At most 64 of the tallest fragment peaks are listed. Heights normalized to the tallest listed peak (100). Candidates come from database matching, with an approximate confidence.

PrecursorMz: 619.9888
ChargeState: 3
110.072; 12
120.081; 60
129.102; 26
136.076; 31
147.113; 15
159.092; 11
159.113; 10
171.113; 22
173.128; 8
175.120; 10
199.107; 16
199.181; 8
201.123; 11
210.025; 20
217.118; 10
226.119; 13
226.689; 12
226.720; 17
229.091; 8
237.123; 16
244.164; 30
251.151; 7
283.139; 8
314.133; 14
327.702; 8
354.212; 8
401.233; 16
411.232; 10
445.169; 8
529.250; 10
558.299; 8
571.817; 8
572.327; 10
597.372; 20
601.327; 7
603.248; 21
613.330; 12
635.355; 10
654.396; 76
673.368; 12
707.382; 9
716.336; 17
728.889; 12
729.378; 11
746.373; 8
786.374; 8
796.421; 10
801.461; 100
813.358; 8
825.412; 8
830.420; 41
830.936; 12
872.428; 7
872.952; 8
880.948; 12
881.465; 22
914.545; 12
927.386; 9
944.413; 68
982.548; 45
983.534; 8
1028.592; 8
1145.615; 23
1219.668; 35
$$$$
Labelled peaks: 147.11: y1 +K | 244.16: y2 +P | 597.37: y5 +PQK | 654.40: y6 +G | 327.70: y6++ | 801.46: y7 +F | 401.23: y7++ | 914.55: y8 +L | 1028.59: y9 +N | 571.82: y10++ +N | 830.42: y15++ | 880.95: y16++ +T | 199.11: b2 +PT | 314.13: b3 +D | 445.17: b4 +M | 603.25: b6 +SA | 716.34: b7 +L | 944.41: b9 +NN | 129.10: y1-H2O | 872.43: y16-NH3++ | 813.36: b8-NH3 | 927.39: b9-NH3 | 171.11: a2 | 226.12: internal PQ | 229.09: internal NN | 283.14: internal GPQ | 354.21: internal PQK | 411.23: internal GPQK | 120.08: Imm-F
Ranking:
1) PTDMSALNNLFGPQKPK 99%
Modifications: none
Elemental formula: C82H132N22O25S
Calculated monoisotopic mass: 1856.9455 Da
Mass error: -0.5 ppm
Taxon: Homo sapiens

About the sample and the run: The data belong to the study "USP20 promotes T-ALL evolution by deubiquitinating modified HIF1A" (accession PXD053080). The sample was obtained from Homo sapiens. Conditions of this sample: material: cell lysate immunoprecipitate; genotype: USP20-Flag overexpression; treatment: control IgG pull-down. The proteins were cleaved with trypsin. Data acquired on Orbitrap Exploris 480. The software merged each recognised isotope cluster into one peak at charge 1.